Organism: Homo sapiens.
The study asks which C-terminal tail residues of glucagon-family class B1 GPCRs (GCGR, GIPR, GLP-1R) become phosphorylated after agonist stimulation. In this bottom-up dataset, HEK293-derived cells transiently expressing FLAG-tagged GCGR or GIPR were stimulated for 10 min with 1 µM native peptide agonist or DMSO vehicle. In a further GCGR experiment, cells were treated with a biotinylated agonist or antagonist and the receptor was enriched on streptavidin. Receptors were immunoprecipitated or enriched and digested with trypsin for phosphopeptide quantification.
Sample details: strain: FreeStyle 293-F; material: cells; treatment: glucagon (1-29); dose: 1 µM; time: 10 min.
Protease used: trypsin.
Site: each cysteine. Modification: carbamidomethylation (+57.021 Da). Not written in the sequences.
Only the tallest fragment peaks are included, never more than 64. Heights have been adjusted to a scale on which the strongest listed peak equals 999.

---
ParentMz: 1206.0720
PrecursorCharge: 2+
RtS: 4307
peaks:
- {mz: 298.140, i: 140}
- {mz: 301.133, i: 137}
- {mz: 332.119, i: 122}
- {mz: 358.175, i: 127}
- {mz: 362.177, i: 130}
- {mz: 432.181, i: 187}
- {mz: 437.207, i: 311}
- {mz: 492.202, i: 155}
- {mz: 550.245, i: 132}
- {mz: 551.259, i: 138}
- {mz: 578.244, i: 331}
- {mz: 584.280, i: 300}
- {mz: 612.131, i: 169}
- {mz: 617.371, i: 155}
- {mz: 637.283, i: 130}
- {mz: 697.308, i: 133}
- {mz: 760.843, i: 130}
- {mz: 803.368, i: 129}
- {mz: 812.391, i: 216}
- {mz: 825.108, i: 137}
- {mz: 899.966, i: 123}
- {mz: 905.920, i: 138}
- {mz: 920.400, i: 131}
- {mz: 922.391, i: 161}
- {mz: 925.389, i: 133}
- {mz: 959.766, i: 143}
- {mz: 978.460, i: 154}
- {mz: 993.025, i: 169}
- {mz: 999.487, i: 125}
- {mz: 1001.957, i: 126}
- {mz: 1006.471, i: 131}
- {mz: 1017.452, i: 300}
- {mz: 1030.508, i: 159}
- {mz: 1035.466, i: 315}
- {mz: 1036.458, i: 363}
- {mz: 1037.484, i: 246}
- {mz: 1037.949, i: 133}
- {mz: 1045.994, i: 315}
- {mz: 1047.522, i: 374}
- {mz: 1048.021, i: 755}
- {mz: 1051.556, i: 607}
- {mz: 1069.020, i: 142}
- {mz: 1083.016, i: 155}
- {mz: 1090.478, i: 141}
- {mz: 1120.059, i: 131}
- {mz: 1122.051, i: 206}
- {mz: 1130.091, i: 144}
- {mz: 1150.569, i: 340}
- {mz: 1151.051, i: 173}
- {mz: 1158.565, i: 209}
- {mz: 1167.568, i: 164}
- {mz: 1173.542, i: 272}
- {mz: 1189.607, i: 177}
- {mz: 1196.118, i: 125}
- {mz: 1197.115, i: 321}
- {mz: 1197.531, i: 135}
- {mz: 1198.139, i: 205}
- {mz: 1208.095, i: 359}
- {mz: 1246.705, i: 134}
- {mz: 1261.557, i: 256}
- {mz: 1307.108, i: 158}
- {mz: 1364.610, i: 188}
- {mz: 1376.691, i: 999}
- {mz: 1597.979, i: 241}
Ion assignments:
437.207	y3 +FDR
584.280	y4 +F
812.391	y6 +LD
1150.569	y9 +PLQ
1376.691	y11 +PE
578.244	b5
922.391	b8 +SQE
1035.466	b9 +I
1261.557	b11 +PE
298.140	b3-H2O
1017.452	b9-H2O
Plausible peptides:
1. DSIDFSQEIPEPLQLDFFDR: 80%